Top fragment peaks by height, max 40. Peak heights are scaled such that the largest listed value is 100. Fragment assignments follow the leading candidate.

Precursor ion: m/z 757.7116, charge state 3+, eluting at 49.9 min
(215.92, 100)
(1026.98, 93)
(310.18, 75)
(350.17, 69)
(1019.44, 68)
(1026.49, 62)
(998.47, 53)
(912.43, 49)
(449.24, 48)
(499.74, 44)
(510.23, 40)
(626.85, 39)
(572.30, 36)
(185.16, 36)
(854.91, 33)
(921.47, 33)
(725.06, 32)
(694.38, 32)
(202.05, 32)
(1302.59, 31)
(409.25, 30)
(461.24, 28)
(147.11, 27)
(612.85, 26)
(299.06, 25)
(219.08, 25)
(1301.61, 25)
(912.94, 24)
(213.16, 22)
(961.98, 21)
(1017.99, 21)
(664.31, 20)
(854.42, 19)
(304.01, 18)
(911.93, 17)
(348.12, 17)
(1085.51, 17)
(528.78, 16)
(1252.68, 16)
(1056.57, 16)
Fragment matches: no assignments
Peptide matches: none found

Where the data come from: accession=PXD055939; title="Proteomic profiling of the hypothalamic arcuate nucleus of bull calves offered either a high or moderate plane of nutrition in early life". The sample was taken from Bos taurus. Conditions of this sample: material: hypothalamic arcuate nucleus. The proteins had been digested by trypsin. Mass spectrometer: Q Exactive HF. Fragmentation method: HCD.